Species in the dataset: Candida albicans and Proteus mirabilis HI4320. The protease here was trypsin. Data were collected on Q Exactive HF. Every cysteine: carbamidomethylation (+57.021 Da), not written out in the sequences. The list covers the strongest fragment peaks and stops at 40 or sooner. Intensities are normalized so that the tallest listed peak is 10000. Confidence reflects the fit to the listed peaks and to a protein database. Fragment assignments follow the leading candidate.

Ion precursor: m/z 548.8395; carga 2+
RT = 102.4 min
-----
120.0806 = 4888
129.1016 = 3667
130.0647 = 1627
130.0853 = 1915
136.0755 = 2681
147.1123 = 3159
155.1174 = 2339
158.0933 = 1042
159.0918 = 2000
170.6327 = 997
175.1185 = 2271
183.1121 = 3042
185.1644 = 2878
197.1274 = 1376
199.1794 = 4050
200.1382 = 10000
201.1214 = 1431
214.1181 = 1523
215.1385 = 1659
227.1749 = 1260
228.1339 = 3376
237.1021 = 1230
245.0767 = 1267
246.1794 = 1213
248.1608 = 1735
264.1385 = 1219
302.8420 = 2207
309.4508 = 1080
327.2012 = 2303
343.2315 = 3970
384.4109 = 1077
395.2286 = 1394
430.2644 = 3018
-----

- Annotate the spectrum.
  m/z 147.1123: y1
m/z 246.1794: y2
m/z 343.2315: y3
m/z 430.2644: y4
m/z 228.1339: b2
m/z 327.2012: b3
m/z 129.1016: y1-H2O
m/z 130.0853: y1-NH3
m/z 200.1382: a2

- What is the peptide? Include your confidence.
  NLVNILSPVK 0.99